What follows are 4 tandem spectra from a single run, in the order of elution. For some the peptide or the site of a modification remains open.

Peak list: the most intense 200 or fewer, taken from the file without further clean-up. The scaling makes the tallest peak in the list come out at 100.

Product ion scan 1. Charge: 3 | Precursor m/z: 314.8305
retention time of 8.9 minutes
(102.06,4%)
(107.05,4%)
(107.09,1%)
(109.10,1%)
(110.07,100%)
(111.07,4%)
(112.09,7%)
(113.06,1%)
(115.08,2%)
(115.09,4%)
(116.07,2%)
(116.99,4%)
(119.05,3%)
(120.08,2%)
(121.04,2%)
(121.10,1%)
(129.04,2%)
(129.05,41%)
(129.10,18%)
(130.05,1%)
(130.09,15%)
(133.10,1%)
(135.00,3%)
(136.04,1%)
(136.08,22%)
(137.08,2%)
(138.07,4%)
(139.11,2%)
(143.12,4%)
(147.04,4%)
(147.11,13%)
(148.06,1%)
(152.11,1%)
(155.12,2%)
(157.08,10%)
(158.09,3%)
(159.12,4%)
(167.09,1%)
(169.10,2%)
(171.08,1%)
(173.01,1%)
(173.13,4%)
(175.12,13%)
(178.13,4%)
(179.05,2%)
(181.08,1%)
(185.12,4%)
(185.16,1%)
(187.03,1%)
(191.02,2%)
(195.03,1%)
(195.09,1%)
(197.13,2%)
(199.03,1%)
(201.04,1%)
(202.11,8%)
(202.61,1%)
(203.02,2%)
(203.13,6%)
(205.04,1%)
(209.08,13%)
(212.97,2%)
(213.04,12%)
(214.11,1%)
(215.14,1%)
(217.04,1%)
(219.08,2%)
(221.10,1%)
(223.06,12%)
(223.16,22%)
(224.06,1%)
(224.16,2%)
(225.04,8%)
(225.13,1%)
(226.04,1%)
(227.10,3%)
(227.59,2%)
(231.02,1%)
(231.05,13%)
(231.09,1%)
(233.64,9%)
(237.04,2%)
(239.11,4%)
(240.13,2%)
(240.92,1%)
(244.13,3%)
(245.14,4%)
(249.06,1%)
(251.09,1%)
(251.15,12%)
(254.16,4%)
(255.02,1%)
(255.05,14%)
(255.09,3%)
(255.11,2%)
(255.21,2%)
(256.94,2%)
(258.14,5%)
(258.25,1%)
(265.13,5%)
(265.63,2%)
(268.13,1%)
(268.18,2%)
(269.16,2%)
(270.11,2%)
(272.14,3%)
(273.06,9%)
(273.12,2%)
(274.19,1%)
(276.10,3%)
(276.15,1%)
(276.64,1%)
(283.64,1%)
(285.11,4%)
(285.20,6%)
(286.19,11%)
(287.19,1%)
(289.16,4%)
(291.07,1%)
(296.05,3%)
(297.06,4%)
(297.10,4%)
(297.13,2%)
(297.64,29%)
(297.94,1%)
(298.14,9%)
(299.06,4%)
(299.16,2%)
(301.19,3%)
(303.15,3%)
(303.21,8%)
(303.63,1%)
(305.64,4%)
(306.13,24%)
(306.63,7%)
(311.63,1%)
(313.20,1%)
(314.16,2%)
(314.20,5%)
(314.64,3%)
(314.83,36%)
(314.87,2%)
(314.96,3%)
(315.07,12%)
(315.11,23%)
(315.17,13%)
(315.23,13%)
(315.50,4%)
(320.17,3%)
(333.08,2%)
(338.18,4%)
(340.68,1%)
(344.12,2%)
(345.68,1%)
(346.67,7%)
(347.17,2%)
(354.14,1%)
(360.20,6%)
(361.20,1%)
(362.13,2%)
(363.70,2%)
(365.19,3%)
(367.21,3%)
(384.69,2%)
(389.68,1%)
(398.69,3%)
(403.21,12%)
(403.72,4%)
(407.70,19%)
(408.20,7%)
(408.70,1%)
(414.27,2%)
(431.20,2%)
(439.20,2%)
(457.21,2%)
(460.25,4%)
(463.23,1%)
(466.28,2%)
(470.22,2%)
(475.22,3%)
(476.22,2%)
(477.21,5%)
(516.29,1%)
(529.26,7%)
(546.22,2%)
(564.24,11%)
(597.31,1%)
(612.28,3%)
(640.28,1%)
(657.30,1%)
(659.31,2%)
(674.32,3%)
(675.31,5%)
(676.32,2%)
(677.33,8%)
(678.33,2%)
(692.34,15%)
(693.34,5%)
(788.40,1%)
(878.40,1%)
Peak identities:
110.07,immonium H
314.83,precursor³⁺
223.16,a2
136.08,immonium Y
129.10,y1-H2O
130.09,y1-NH3
692.34,y5
147.11,y1
251.15,b2
403.21,y6²⁺
286.19,y2-NH3
233.64,y3²⁺
303.21,y2
346.67,y5²⁺
112.09,immonium R-NH3
285.20,y2-H2O
693.34,y5 iso1
477.21,b4
675.31,y5-NH3
111.07,immonium H iso1
102.06,immonium E
289.16,y4-H2O²⁺
403.72,y6²⁺ iso1
674.32,y5-H2O
398.69,b6²⁺
612.28,a5
320.17,a3
466.28,y3
137.08,immonium Y iso1
347.17,y5²⁺ iso1
224.16,a2 iso1
389.68,b6-H2O²⁺
152.11,y2²⁺
225.13,y3-NH3²⁺
788.40,y6-NH3
311.63,b5-H2O²⁺
287.19,y2-NH3 iso1
640.28,b5
Best match: HID(-18.01)EYRK, probability 50%; or HIDE(-18.01)YRK, probability 40%

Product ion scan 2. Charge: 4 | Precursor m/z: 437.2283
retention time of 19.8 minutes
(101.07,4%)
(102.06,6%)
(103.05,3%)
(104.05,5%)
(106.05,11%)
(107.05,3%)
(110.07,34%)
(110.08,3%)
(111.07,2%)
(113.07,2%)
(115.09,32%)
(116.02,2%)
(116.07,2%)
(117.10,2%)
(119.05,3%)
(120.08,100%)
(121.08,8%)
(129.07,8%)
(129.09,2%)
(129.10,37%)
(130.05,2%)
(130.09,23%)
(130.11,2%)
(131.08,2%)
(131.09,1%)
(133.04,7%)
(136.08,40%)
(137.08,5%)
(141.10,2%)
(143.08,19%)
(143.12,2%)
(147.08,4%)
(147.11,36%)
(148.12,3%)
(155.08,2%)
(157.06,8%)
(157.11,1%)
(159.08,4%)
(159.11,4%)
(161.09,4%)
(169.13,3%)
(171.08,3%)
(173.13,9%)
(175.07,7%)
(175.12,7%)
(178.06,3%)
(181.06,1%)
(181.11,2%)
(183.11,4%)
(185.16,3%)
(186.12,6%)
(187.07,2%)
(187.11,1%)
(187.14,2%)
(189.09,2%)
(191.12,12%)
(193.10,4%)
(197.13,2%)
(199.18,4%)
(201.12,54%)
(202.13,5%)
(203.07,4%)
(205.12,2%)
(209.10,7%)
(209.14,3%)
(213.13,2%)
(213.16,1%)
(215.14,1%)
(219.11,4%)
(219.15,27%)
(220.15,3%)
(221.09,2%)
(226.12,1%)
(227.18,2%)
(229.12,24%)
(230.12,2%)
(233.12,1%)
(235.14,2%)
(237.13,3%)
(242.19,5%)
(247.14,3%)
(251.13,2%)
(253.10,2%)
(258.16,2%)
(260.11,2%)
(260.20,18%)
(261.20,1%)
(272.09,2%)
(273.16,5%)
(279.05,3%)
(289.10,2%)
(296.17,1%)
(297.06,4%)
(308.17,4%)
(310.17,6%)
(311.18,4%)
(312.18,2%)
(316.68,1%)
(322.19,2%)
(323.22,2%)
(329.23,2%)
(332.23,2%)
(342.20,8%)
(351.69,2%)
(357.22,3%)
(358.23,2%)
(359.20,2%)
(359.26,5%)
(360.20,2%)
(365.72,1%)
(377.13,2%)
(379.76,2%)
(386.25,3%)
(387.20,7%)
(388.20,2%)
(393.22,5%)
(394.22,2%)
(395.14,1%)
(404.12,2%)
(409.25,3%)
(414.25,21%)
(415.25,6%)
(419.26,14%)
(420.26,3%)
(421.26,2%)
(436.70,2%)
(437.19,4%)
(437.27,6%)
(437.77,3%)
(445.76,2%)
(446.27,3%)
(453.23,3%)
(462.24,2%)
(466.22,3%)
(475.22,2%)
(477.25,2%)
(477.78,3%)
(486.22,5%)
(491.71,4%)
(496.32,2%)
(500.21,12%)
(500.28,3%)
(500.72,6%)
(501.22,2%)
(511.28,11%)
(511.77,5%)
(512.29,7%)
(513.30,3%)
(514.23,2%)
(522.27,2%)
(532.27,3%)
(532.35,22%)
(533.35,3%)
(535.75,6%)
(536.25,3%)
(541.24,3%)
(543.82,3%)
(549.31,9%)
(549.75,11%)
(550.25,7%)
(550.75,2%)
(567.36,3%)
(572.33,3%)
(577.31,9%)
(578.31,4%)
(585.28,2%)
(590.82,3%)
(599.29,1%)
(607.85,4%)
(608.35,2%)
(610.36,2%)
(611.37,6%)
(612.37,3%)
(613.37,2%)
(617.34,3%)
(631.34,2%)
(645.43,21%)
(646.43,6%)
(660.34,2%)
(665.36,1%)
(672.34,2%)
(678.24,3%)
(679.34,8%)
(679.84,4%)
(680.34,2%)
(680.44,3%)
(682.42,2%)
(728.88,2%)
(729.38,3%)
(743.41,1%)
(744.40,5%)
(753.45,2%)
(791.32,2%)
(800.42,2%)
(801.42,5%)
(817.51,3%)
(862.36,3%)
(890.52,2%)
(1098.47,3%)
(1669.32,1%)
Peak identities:
120.08,immonium F
129.10,y1-H2O
147.11,y1
110.07,immonium H
115.09,a2
130.09,y1-NH3
143.08,b2
260.20,y2
121.08,immonium F iso1
679.34,y11²⁺
133.04,immonium C(cam)
359.26,y3
242.19,y2-H2O
308.17,internal AHV
101.07,immonium Q
679.84,y11²⁺ iso1
477.78,y8²⁺
409.25,y7²⁺
148.12,y1 iso1
817.51,y7
590.82,y10-NH3²⁺
567.36,y5
729.38,y12²⁺ iso1
453.23,y11³⁺
680.44,y6
322.19,internal HIA
404.12,internal C(+57.02)QD
421.26,internal IAHV
680.34,y11²⁺ iso2
111.07,immonium H iso1
496.32,y4
130.11,y1-H2O iso1
728.88,y12²⁺
131.09,y1-NH3 iso1
261.20,y2 iso1
Best match: AAFVC(+57.02)QDHHIAHVIK, probability 99%

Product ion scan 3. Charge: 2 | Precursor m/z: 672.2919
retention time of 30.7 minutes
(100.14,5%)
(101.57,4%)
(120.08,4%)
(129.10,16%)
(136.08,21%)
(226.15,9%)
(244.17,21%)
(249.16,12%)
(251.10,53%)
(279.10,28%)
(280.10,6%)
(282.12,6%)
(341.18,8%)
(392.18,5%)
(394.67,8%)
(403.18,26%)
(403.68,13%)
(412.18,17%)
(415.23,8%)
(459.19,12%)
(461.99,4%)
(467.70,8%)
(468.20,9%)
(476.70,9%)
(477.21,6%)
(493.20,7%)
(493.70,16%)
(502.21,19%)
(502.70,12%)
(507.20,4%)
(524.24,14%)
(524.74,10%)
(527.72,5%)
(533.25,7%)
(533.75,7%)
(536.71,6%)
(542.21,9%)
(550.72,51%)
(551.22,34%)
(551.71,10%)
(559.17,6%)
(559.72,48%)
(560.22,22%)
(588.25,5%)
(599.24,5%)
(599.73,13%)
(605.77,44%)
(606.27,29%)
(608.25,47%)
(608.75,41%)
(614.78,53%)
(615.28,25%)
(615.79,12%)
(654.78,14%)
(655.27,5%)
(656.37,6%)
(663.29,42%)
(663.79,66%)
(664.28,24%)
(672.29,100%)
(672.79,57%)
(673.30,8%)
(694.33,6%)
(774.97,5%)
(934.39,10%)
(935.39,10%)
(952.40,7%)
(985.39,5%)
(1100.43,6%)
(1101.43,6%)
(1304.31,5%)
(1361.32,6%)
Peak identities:
672.29,precursor²⁺
663.79,precursor-NH3²⁺
672.79,precursor²⁺ iso1
614.78,y10²⁺
251.10,a2
605.77,y10-H2O²⁺
663.29,precursor-H2O²⁺
606.27,y10-H2O²⁺ iso1
279.10,b2
615.28,y10²⁺ iso1
136.08,immonium Y
244.17,y2
129.10,y1-H2O
524.24,y9-H2O²⁺
615.79,y10²⁺ iso2
524.74,y9-H2O²⁺ iso1
934.39,y8-H2O
468.20,y8-H2O²⁺ iso1
476.70,y8²⁺
226.15,y2-H2O
673.30,precursor²⁺ iso2
415.23,y4
467.70,y8-H2O²⁺
341.18,y3-NH3
533.75,y9²⁺ iso1
533.25,y9²⁺
952.40,y8
559.17,b4
1100.43,b9
656.37,y6
477.21,y8²⁺ iso1
280.10,b2 iso1
1101.43,b9 iso1
392.18,b3
Best match: DYIEELQGNPK plus a calcium ion in place of two protons (+37.947 Da), site not determined, probability 90%

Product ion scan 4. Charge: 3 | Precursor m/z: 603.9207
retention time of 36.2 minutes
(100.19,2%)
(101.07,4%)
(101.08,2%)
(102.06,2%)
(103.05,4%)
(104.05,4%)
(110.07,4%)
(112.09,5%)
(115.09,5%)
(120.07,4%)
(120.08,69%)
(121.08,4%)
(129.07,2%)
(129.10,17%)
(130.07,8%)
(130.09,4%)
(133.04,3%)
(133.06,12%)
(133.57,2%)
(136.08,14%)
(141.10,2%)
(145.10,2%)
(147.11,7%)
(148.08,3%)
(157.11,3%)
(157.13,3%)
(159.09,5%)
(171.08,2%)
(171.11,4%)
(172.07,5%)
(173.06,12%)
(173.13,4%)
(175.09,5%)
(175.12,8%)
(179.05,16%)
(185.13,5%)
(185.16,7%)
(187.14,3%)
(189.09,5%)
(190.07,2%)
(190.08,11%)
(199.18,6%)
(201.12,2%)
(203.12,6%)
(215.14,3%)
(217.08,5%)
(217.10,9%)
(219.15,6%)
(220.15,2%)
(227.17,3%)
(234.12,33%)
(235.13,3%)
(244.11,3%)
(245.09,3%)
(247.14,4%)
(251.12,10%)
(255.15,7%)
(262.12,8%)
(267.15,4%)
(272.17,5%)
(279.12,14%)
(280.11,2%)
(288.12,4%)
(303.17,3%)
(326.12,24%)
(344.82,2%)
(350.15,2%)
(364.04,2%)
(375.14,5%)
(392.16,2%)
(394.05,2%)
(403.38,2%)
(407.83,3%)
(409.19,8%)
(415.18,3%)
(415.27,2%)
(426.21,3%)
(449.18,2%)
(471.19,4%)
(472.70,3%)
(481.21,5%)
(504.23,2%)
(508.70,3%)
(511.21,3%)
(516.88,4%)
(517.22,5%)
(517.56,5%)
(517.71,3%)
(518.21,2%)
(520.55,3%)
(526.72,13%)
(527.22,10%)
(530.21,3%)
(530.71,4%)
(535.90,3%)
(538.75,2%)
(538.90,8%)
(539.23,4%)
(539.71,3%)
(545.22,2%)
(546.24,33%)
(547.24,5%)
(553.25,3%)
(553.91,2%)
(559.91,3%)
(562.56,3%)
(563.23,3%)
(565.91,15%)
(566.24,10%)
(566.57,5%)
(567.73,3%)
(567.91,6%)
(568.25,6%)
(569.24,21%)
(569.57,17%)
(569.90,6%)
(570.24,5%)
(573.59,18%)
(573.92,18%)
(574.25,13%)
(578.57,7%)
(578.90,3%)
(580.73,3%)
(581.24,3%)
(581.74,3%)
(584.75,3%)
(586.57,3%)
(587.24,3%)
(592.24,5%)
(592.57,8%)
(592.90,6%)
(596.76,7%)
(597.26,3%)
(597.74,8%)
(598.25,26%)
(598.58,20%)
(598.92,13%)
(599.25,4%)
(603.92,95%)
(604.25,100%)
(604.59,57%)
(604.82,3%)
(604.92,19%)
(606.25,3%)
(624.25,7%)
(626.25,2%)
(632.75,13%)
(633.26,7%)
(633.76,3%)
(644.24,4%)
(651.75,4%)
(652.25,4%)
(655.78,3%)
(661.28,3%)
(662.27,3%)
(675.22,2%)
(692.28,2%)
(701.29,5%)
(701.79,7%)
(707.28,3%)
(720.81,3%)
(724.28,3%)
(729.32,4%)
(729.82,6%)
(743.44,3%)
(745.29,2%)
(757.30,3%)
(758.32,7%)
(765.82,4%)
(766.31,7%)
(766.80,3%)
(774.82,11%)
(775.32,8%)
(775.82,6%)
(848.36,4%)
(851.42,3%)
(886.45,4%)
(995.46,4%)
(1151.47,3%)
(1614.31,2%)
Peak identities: no assignments
Best match: no peptide assigned

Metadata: organism=Salmo salar. Sample conditions: material: blood serum. Proteolytic enzyme: trypsin. Peptides were fragmented with HCD and the spectra were recorded on Q Exactive.